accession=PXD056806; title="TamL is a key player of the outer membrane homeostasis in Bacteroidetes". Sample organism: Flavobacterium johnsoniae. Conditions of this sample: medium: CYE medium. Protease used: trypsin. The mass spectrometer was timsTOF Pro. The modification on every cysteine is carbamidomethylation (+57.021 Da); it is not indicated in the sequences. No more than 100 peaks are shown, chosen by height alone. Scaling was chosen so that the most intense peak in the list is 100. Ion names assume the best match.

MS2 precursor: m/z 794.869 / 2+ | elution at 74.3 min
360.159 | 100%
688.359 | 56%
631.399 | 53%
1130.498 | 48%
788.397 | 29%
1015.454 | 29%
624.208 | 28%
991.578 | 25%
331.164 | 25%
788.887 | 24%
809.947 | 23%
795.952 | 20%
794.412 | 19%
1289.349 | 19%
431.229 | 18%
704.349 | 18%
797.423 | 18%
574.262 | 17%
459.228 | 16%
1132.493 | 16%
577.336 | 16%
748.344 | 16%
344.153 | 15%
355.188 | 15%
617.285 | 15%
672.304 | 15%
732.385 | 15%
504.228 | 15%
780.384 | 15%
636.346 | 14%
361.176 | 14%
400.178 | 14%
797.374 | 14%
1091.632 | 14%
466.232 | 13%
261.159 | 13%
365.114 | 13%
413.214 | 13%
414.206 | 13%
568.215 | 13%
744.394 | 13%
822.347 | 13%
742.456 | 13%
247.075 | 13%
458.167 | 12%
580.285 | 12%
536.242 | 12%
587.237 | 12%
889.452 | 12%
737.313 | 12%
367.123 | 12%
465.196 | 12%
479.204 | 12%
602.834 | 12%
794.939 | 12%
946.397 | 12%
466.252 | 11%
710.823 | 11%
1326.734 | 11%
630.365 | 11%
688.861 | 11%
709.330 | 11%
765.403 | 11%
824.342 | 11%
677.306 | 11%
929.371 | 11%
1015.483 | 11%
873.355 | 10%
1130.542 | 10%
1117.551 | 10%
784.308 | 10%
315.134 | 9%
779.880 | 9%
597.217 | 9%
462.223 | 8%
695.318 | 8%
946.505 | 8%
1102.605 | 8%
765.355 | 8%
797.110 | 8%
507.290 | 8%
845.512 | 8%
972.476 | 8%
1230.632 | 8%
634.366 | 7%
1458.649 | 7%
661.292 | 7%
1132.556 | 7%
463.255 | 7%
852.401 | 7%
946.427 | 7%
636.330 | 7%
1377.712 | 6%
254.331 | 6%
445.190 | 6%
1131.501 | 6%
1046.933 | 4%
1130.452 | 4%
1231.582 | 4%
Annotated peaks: 261.159 (y2); 507.290 (y4); 636.330 (y5); 852.401 (y7); 1015.483 (y8); 1130.498 (y9); 247.075 (b2); 360.159 (b3); 459.228 (b4); 574.262 (b5); 737.313 (b6); 824.342 (b7); 748.344 (y6-NH3); 431.229 (a4); 445.190 (internal-SEEV); 465.196 (internal-VDYS); 1131.501 (y9 iso1)
Proposed peptide: MDLVDYSEEVFNK (confidence 0.99)
Theoretical neutral mass: 1587.7127 Da; Share of listed intensity explained: 22%; Bonds covered: 9 of 12; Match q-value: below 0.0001; Order not fixed by the main ion series: M1-D2, V10-F11, N12-K13